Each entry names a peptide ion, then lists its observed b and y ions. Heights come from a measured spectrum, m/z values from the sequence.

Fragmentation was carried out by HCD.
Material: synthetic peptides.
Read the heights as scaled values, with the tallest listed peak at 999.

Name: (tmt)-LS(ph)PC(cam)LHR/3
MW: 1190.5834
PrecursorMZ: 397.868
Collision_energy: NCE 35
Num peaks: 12
156.59 180 y(2) 2+
175.12 769 y(1)
213.13 90 y(3) 2+
293.15 30 y(4) 2+
312.18 959 y(2)
341.68 180 y(5) 2+
343.25 200 b(1)
425.26 999 y(3)
510.25 50 b(2)
585.29 529 y(4)
682.35 30 y(5)
767.34 10 b(4)

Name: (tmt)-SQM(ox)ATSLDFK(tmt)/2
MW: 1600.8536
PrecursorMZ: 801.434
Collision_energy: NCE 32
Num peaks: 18
317.20 210 b(1)
376.28 250 y(1)
445.26 240 b(2)
523.34 999 y(2)
592.30 60 b(3)
638.37 190 y(3)
663.33 50 b(4)
751.46 120 y(4)
764.38 50 b(5)
838.49 260 y(5)
851.41 40 b(6)
939.53 170 y(6)
964.50 40 b(7)
1010.57 180 y(7)
1079.52 170 b(8)
1157.61 30 y(8)
1226.59 30 b(9)
1285.67 20 y(9)

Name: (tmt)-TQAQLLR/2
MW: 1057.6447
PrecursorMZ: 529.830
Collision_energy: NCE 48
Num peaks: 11
175.12 999 y(1)
288.20 110 y(2)
331.22 260 b(1)
401.29 70 y(3)
459.28 739 b(2)
529.35 70 y(4)
530.31 639 b(3)
600.38 110 y(5)
658.37 789 b(4)
728.44 80 y(6)
771.46 90 b(5)

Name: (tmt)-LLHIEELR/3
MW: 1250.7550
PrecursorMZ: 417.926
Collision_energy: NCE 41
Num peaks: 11
175.12 300 y(1)
288.20 350 y(2)
297.20 50 b(3) 2+
343.25 999 b(1)
398.72 20 y(6) 2+
417.25 110 y(3)
456.34 779 b(2)
546.29 250 y(4)
593.40 120 b(3)
659.37 170 y(5)
796.43 20 y(6)

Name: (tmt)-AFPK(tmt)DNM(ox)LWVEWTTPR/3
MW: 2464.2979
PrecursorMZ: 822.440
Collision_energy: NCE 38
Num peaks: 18
175.12 190 y(1)
272.17 280 y(2)
301.21 739 b(1)
373.22 140 y(3)
448.28 589 b(2)
451.80 80 b(4) 2+
474.27 110 y(4)
509.31 999 b(5) 2+
566.33 470 b(6) 2+
639.85 170 b(7) 2+
660.35 490 y(5)
696.39 180 b(8) 2+
789.39 330 y(6)
838.97 100 b(10) 2+
888.46 310 y(7)
903.49 110 b(11) 2+
1074.54 220 y(8)
1187.62 120 y(9)

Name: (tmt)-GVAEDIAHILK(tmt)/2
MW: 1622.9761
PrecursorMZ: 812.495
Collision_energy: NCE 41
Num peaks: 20
287.19 240 b(1)
376.28 669 y(1)
386.26 220 b(2)
457.30 130 b(3)
489.36 529 y(2)
511.78 50 b(8) 2+
586.34 150 b(4)
602.44 190 y(3)
701.37 999 b(5)
739.50 150 y(4)
810.54 80 y(5)
814.45 360 b(6)
885.49 579 b(7)
923.62 60 y(6)
1022.55 260 b(8)
1038.65 30 y(7)
1135.63 60 b(9)
1167.69 20 y(8)
1238.73 30 y(9)
1248.71 20 b(10)

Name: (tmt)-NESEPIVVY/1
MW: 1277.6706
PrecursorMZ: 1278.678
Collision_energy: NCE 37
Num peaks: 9
281.15 20 y(2)
344.21 320 b(1)
473.26 669 b(2)
560.29 639 b(3)
689.33 999 b(4)
786.38 689 b(5)
899.47 490 b(6)
998.54 190 b(7)
1097.60 30 b(8)

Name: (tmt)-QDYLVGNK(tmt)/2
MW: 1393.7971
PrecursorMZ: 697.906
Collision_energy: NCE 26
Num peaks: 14
358.23 380 b(1)
376.28 180 y(1)
473.26 999 b(2)
490.32 110 y(2)
547.34 709 y(3)
636.32 300 b(3)
646.41 430 y(4)
749.40 410 b(4)
759.49 250 y(5)
848.47 480 b(5)
905.49 100 b(6)
922.56 759 y(6)
1019.54 110 b(7)
1037.58 350 y(7)

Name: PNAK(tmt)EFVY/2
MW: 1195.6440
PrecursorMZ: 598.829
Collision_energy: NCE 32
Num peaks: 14
182.08 150 y(1)
212.10 589 b(2)
281.15 90 y(2)
283.14 220 b(3)
320.70 789 b(4) 2+
385.22 999 b(5) 2+
458.76 729 b(6) 2+
508.29 140 b(7) 2+
640.40 260 b(4)
769.44 340 b(5)
914.52 230 y(5)
916.51 230 b(6)
985.56 320 y(6)
1099.60 250 y(7)

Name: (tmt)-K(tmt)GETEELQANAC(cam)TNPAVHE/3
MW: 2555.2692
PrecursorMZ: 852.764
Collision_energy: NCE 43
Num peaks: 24
148.06 10 y(1)
285.12 999 y(2)
294.22 20 b(1) 2+
322.73 20 b(2) 2+
384.19 130 y(3)
387.25 160 b(3) 2+
437.77 90 b(4) 2+
455.22 20 y(4)
502.29 400 b(5) 2+
552.28 120 y(5)
566.82 949 b(6) 2+
587.43 90 b(1)
623.36 420 b(7) 2+
644.45 20 b(2)
687.39 460 b(8) 2+
722.91 190 b(9) 2+
773.49 50 b(3)
779.93 150 b(10) 2+
815.45 80 b(11) 2+
874.54 30 b(4)
1003.58 70 b(5)
1132.62 130 b(6)
1245.71 60 b(7)
1373.77 30 b(8)

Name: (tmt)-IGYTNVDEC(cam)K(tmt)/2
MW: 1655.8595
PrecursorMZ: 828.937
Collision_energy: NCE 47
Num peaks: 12
343.25 739 b(1)
376.28 360 y(1)
400.28 999 b(2)
536.31 260 y(2)
563.34 380 b(3)
664.39 170 b(4)
665.35 160 y(3)
778.43 230 b(5)
780.38 70 y(4)
879.44 30 y(5)
992.53 70 b(7)
993.49 30 y(6)

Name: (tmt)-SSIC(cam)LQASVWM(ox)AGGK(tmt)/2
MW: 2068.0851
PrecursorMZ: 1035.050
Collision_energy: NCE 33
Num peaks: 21
317.20 460 b(1)
376.28 599 y(1)
404.23 559 b(2)
433.30 380 y(2)
490.32 809 y(3)
517.32 699 b(3)
561.36 849 y(4)
677.35 789 b(4)
708.39 160 y(5)
790.43 609 b(5)
894.47 410 y(6)
918.49 999 b(6)
989.53 729 b(7)
993.54 130 y(7)
1076.56 519 b(8)
1080.57 200 y(8)
1151.61 180 y(9)
1175.63 400 b(9)
1279.67 120 y(10)
1361.71 160 b(10)
1392.75 60 y(11)